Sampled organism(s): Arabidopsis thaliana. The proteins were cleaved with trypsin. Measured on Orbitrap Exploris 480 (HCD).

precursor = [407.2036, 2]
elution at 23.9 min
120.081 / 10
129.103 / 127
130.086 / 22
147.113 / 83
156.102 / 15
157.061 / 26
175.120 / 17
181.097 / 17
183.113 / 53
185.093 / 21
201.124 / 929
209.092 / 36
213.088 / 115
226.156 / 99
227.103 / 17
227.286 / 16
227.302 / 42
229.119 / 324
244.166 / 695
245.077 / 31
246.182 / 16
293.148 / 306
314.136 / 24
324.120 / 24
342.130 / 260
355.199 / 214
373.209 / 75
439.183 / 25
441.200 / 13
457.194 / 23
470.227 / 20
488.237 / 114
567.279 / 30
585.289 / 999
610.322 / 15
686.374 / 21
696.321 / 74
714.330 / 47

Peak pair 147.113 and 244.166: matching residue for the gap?
Gap: 97.053 | Match: proline (P) | Residue mass: 97.053

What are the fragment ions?
147.113 -> y1 | 244.166 -> y2 | 373.209 -> y3 | 488.237 -> y4 | 585.289 -> y5 | 293.148 -> y5++ | 714.330 -> y6 | 229.119 -> b2 | 441.200 -> b4 | 129.103 -> y1-H2O | 130.086 -> y1-NH3 | 226.156 -> y2-H2O | 355.199 -> y3-H2O | 470.227 -> y4-H2O | 567.279 -> y5-H2O | 696.321 -> y6-H2O | 201.124 -> a2 | 185.093 -> internal-PD-CO | 209.092 -> internal-EP-H2O | 213.088 -> internal-PD | 227.103 -> internal-EP | 245.077 -> internal-DE | 324.120 -> internal-EPD-H2O | 342.130 -> internal-EPD | 439.183 -> internal-PDEP

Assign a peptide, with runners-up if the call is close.
* VEPDEPK (99%)